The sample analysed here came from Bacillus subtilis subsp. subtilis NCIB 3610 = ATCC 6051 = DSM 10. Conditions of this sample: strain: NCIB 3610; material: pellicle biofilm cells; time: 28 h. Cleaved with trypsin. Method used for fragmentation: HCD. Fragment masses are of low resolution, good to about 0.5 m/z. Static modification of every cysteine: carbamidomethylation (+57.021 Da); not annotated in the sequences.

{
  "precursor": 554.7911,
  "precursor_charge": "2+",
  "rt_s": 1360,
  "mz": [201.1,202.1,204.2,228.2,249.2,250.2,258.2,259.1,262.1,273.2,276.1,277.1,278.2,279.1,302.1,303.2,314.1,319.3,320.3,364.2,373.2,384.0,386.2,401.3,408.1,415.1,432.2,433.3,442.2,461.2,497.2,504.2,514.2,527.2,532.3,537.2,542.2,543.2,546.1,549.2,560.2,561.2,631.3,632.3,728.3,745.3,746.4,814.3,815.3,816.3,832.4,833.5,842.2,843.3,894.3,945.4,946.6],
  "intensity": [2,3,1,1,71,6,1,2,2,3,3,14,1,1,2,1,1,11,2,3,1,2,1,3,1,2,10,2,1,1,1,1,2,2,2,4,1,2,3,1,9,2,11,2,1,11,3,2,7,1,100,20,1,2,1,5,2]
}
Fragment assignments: y_3 at 319.3, y_4 at 432.2, y_5 at 560.2, y_6 at 631.3, y_7 at 745.3, y_8 at 832.4, y_9 at 945.4, b_2 at 277.1, b_3 at 364.2, y_5-NH3 at 543.2, y_8-NH3 at 815.3, a_2 at 249.2, y_4 isotope at 433.3, y_5 isotope at 561.2, y_6 isotope at 632.3, y_7 isotope at 746.4, y_8-NH3 isotope at 816.3, y_8 isotope at 833.5
ID: YISNAQIGSR
Estimated confidence: 0.99
PTMs: none
Elemental formula: C47H77N15O16
Calculated mass: 1107.5673 Da
Precursor error: +0.3 ppm
Bonds covered: 7 of 9
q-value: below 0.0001
Source protein: Uncharacterized protein YpuA (ypuA, P31847)
Protein's organism: Bacillus subtilis
Order not shown by the fragments: G8-R10